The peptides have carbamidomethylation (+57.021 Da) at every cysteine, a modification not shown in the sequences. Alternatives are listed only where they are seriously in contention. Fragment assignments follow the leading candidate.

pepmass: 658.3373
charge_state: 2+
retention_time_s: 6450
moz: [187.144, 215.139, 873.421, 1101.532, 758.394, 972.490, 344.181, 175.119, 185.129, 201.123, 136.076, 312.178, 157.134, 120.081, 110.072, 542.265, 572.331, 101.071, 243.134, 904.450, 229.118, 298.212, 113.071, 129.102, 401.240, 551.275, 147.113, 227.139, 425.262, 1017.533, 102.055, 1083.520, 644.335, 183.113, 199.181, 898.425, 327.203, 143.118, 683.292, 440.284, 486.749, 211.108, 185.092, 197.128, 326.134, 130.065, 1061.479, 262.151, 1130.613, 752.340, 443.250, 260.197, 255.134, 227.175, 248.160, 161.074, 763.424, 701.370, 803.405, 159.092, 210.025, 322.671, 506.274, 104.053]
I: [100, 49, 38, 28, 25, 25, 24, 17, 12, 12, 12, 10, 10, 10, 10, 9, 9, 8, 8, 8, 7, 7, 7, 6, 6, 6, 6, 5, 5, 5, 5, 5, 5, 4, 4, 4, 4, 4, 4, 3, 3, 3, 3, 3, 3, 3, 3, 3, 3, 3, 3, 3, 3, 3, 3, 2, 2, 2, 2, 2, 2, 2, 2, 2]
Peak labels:
175.119 y1 +R
312.178 y2 +H
425.262 y3 +L
572.331 y4 +F
701.370 y5 +E
758.394 y6 +G
873.421 y7 +D
972.490 y8 +V
486.749 y8^2
1101.532 y9 +E
551.275 y9^2
215.139 b2 +TL
344.181 b3 +E
443.250 b4 +V
1083.520 y9-H2O
542.265 y9-H2O^2
197.128 b2-H2O
187.144 a2
201.123 EV-CO internal
211.108 EV-H2O internal
229.118 EV internal
243.134 LE internal
102.055 Imm-E
110.072 Imm-H
120.081 Imm-F
Candidate sequences:
#1 TLEVDGEFLHR, 0.99
Modifications: none
Molecular formula: C58H90N16O19
Calculated mass: 1314.6568 Da
Mass error: +2.5 ppm
Backbone bonds with an ion: 9 of 10
Protein match: Intercellular adhesion molecule 3 (ICAM3, P32942)
Taxon: Homo sapiens

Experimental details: Taxon: Homo sapiens. The technique used to fragment the peptides was HCD.